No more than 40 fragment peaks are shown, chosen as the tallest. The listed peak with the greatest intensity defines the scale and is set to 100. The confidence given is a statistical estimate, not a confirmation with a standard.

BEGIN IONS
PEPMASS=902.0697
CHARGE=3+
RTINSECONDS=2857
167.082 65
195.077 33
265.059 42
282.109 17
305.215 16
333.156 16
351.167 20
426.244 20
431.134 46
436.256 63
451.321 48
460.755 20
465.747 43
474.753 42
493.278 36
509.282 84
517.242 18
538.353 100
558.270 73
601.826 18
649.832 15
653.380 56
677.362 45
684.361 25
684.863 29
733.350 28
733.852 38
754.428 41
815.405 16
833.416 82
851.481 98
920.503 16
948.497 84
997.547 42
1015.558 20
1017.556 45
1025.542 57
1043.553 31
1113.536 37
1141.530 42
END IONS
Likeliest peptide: (tmtpro)-MGPSSS(ph)PIPSPS(ph)PS(ph)PTDSK(tmtpro) (60%) or (tmtpro)-MGPSSS(ph)PIPS(ph)PSPS(ph)PTDSK(tmtpro) (20%) or (tmtpro)-MGPSS(ph)SPIPSPS(ph)PS(ph)PTDSK(tmtpro) (10%)
Precursor neutral mass: 2703.187 Da
Ions assigned for the first candidate:
265.059  int S(ph)P
305.215  cleaved tag
426.244  y5(2+)
436.256  b1
451.321  y1
460.755  y6-98(2+)
493.278  b2
509.282  y7-98(2+)
538.353  y2
558.270  y7(2+)
653.380  y3
677.362  b4
733.350  y11-98(2+)
733.852  y11-98(2+)+i
754.428  y4
833.416  b6-98
851.481  y5
920.503  y6-98
1017.556  y7-98
1043.553  b8-98
1113.536  a8
1141.530  b8

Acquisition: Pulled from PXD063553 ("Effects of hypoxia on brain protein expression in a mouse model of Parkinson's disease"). The analysed material came from Mus musculus. Recorded for this sample: strain: C57BL/6J; material: substantia nigra; extract: phosphopeptide enrichment (Fe-NTA); method: TMTpro multiplex, Orbitrap LC-MS/MS; mixed conditions: alpha-synuclein monomer or preformed fibril injection, normoxia (21% oxygen) or hypoxia (11% oxygen). Enzyme used for proteolysis: trypsin. Fragmentation: HCD.